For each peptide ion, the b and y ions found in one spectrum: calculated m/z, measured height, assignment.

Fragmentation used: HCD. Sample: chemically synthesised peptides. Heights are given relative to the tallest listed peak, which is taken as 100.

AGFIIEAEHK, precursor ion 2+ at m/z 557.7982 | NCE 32
(129.0659 2) (b2)
(147.1128 3) (y1)
(276.1343 59) (b3)
(284.1717 21) (y2)
(363.6927 4) (y6^2)
(389.2183 16) (b4)
(413.2143 5) (y3)
(420.2347 9) (y7^2)
(484.2514 18) (y4)
(493.7689 9) (y8^2)
(502.3024 2) (b5)
(522.2797 8) (y9^2)
(613.2940 44) (y5)
(726.3781 100) (y6)
(839.4622 35) (y7)
(986.5306 4) (y8)
(1043.5520 2) (y9)

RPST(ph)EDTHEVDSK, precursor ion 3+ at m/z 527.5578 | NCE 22
(147.1128 1) (y1)
(234.1448 53) (y2)
(254.1611 11) (b2)
(357.6745 1) (y6^2)
(408.1983 17) (y7^2)
(448.2402 1) (y4)
(502.6953 3) (b8^2)
(530.2331 3) (y9^2)
(567.2166 4) (b9^2)
(577.2828 2) (y5)
(616.7508 3) (b10^2)
(664.2561 10) (y11^2)
(674.2643 100) (b11^2)
(717.7803 2) (b12^2)
(766.2767 8) (b6)

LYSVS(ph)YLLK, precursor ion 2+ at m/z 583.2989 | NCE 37
(147.1128 100) (y1)
(260.1969 68) (y2)
(277.1547 35) (b2)
(364.1867 40) (b3)
(373.2809 33) (y3)
(536.3442 23) (y4)
(889.4431 22) (y7)

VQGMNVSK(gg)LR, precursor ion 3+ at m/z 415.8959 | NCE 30
(175.1190 19) (y1)
(228.1343 17) (b2)
(285.1557 12) (b3)
(288.2030 20) (y2)
(309.1901 4) (y4^2)
(358.7243 3) (y5^2)
(415.7458 5) (y6^2)
(416.1962 4) (b4)
(530.2391 12) (b5)
(530.3409 34) (y3)
(617.3729 100) (y4)
(629.3076 3) (b6)
(716.4413 19) (y5)
(830.4843 21) (y6)
(961.5248 4) (y7)

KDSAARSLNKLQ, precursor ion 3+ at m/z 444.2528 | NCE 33
(147.0764 100) (y1)
(244.1292 7) (b2)
(260.1605 30) (y2)
(315.1719 2) (b6^2)
(388.2554 5) (y3)
(415.2299 3) (b8^2)
(465.2800 4) (y8^2)
(472.2514 17) (b9^2)
(500.7986 7) (y9^2)
(502.2984 3) (y4)
(536.2989 21) (b10^2)
(544.3146 40) (y10^2)
(592.8409 16) (b11^2)
(601.8280 84) (y11^2)
(943.4955 21) (b9)